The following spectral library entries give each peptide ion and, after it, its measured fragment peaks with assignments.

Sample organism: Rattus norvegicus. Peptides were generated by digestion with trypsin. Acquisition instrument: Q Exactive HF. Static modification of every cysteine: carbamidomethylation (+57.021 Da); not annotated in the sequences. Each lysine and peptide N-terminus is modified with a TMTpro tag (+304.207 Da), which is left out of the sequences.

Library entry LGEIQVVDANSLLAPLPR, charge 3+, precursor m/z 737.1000
  Mz 110.071 Int 3.9
  Mz 120.081 Int 4.7
  Mz 136.076 Int 7.8
  Mz 175.119 Int 4.4 <y_1>
  Mz 183.149 Int 2.9
  Mz 187.071 Int 2.9 <int GE>
  Mz 202.082 Int 3.2 <int NS>
  Mz 215.103 Int 3.7 <int VD>
  Mz 242.150 Int 7.8 <int IQ>
  Mz 255.145 Int 15.7 <y_2-NH3>
  Mz 272.172 Int 13.6 <y_2>
  Mz 278.151 Int 4.4
  Mz 296.158 Int 3.6
  Mz 305.215 Int 3.1 <whole tag>
  Mz 314.169 Int 5.0 <int VVD>
  Mz 323.224 Int 3.0
  Mz 355.162 Int 4.8
  Mz 370.135 Int 3.6
  Mz 395.229 Int 4.4
  Mz 404.283 Int 2.8
  Mz 418.298 Int 10.3 <b_1>
  Mz 451.320 Int 3.7
  Mz 465.282 Int 3.1 <y_4-NH3>
  Mz 475.320 Int 6.3 <b_2>
  Mz 482.309 Int 36.5 <y_4>
  Mz 509.304 Int 3.7
  Mz 553.346 Int 36.2 <y_5>
  Mz 576.331 Int 3.7
  Mz 576.368 Int 4.9 <a_3>
  Mz 603.359 Int 2.8
  Mz 604.363 Int 96.7 <b_3>
  Mz 637.362 Int 8.5
  Mz 654.390 Int 18.2
  Mz 666.430 Int 37.8 <y_6>
  Mz 675.399 Int 4.2
  Mz 688.431 Int 4.9
  Mz 689.453 Int 7.5 <a_4>
  Mz 717.447 Int 69.0 <b_4>
  Mz 733.464 Int 4.2
  Mz 779.514 Int 19.2 <y_7>
  Mz 817.511 Int 5.1 <a_5>
  Mz 845.505 Int 100.0 <b_5>
  Mz 852.498 Int 3.0
  Mz 866.546 Int 18.3 <y_8>
  Mz 944.574 Int 46.0 <b_6>
  Mz 963.566 Int 4.9 <y_9-NH3>
  Mz 979.554 Int 5.4
  Mz 980.591 Int 24.4 <y_9>
  Mz 1034.602 Int 4.9 <y_10-NH3>
  Mz 1043.643 Int 16.2 <b_7>
  Mz 1051.626 Int 20.1 <y_10>
  Mz 1149.628 Int 9.6 <y_11-NH3>
  Mz 1158.670 Int 9.6 <b_8>
  Mz 1166.653 Int 40.6 <y_11>
  Mz 1229.705 Int 4.4 <b_9>
  Mz 1248.698 Int 5.2 <y_12-NH3>
  Mz 1265.722 Int 22.5 <y_12>
  Mz 1364.790 Int 8.5 <y_13>
  Mz 1366.725 Int 4.3
  Mz 1412.769 Int 8.1 <b_11-H2O>
  Mz 1430.782 Int 9.0 <b_11>
  Mz 1711.076 Int 5.8
  Mz 1739.854 Int 5.1
  Mz 1756.878 Int 5.5
Confidence: 0.99

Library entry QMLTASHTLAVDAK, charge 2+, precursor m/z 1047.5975
  Mz 110.071 Int 1.4 <imm(H)>
  Mz 138.055 Int 4.7
  Mz 168.066 Int 1.5
  Mz 186.076 Int 1.4
  Mz 204.087 Int 2.6
  Mz 230.170 Int 4.8
  Mz 232.177 Int 1.4
  Mz 233.180 Int 3.1
  Mz 305.215 Int 4.2 <whole tag>
  Mz 405.278 Int 2.0 <a_1>
  Mz 433.273 Int 12.3 <b_1>
  Mz 451.320 Int 8.6 <y_1>
  Mz 522.357 Int 20.5 <y_2>
  Mz 536.318 Int 2.0 <a_2>
  Mz 565.317 Int 2.4
  Mz 637.384 Int 13.0 <y_3>
  Mz 649.403 Int 2.3 <a_3>
  Mz 677.398 Int 13.0 <b_3>
  Mz 736.453 Int 8.4 <y_4>
  Mz 760.434 Int 2.2 <b_4-H2O>
  Mz 778.445 Int 11.4 <b_4>
  Mz 807.490 Int 12.0 <y_5>
  Mz 849.483 Int 11.9 <b_5>
  Mz 918.505 Int 2.6 <b_6-H2O>
  Mz 920.573 Int 8.5 <y_6>
  Mz 936.514 Int 12.5 <b_6>
  Mz 1021.622 Int 10.6 <y_7>
  Mz 1045.579 Int 4.2 <a_7>
  Mz 1055.562 Int 4.8 <b_7-H2O>
  Mz 1073.574 Int 9.3 <b_7>
  Mz 1089.586 Int 1.5
  Mz 1127.619 Int 8.3
  Mz 1130.592 Int 4.3
  Mz 1146.625 Int 1.9 <a_8>
  Mz 1156.610 Int 3.7 <b_8-H2O>
  Mz 1158.682 Int 7.6 <y_8>
  Mz 1174.621 Int 11.5 <b_8>
  Mz 1243.679 Int 1.4
  Mz 1245.714 Int 8.4 <y_9>
  Mz 1259.711 Int 1.6 <a_9>
  Mz 1269.696 Int 5.3 <b_9-H2O>
  Mz 1287.706 Int 10.1 <b_9>
  Mz 1297.681 Int 1.6
  Mz 1316.752 Int 5.4 <y_10>
  Mz 1358.744 Int 14.7 <b_10>
  Mz 1412.701 Int 3.2
  Mz 1417.813 Int 2.2
  Mz 1418.805 Int 4.4
  Mz 1457.812 Int 8.7 <b_11>
  Mz 1530.883 Int 3.5 <y_12>
  Mz 1554.824 Int 2.6 <b_12-H2O>
  Mz 1572.839 Int 18.5 <b_12>
  Mz 1643.877 Int 3.8 <b_13>
  Mz 1661.918 Int 4.6 <y_13>
  Mz 1661.931 Int 3.0
  Mz 1789.980 Int 1.6
  Mz 1862.012 Int 2.3
  Mz 1866.023 Int 1.5
  Mz 1916.035 Int 6.7
  Mz 1920.047 Int 4.6
  Mz 1934.052 Int 22.1
  Mz 1937.063 Int 31.2
  Mz 2076.177 Int 12.8
  Mz 2094.188 Int 100.0 <p>
Confidence: 0.99

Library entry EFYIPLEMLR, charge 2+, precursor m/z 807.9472
  Mz 110.071 Int 19.8
  Mz 120.081 Int 3.1 <imm(F)>
  Mz 175.119 Int 12.6 <y_1>
  Mz 183.149 Int 3.7
  Mz 199.108 Int 2.7
  Mz 211.144 Int 3.8
  Mz 227.103 Int 4.4
  Mz 230.170 Int 4.2
  Mz 233.180 Int 3.3
  Mz 271.176 Int 2.9 <y_2-NH3>
  Mz 305.214 Int 2.9 <whole tag>
  Mz 340.187 Int 9.6 <int PLE>
  Mz 355.161 Int 9.4
  Mz 362.236 Int 4.2
  Mz 419.243 Int 8.9 <y_3>
  Mz 434.257 Int 8.9 <b_1>
  Mz 440.282 Int 3.2
  Mz 471.227 Int 4.2 <int PLEM>
  Mz 509.304 Int 8.9
  Mz 526.331 Int 2.9
  Mz 581.324 Int 7.3 <b_2>
  Mz 584.311 Int 2.7 <int PLEML>
  Mz 637.363 Int 18.0
  Mz 654.389 Int 4.4
  Mz 698.337 Int 3.0
  Mz 716.395 Int 4.9 <a_3>
  Mz 741.397 Int 8.2 <y_6-NH3>
  Mz 744.389 Int 21.2 <b_3>
  Mz 755.353 Int 7.6
  Mz 758.423 Int 17.7 <y_6>
  Mz 765.421 Int 33.4
  Mz 826.390 Int 8.1
  Mz 829.479 Int 3.0 <a_4>
  Mz 857.473 Int 24.7 <b_4>
  Mz 864.416 Int 7.5
  Mz 871.506 Int 5.9 <y_7>
  Mz 878.505 Int 16.5
  Mz 892.411 Int 4.1
  Mz 935.453 Int 7.4
  Mz 939.476 Int 6.2
  Mz 963.449 Int 6.0
  Mz 991.590 Int 8.1
  Mz 1034.571 Int 7.0 <y_8>
  Mz 1048.538 Int 8.8
  Mz 1062.627 Int 3.8
  Mz 1076.533 Int 8.6
  Mz 1181.639 Int 19.1 <y_9>
  Mz 1189.616 Int 5.0
  Mz 1196.652 Int 3.2 <b_7>
  Mz 1234.677 Int 2.7
  Mz 1310.683 Int 3.9
  Mz 1382.715 Int 5.2
  Mz 1385.727 Int 5.8
  Mz 1436.728 Int 10.5
  Mz 1440.741 Int 12.9
  Mz 1453.750 Int 99.9
  Mz 1457.763 Int 100.0
  Mz 1482.749 Int 14.2
  Mz 1614.888 Int 75.1 <p>
  Mz 1764.896 Int 3.1
  Mz 1768.912 Int 4.1
  Mz 1793.896 Int 6.1
  Mz 1816.972 Int 18.9
  Mz 1954.024 Int 3.8
Confidence: 0.99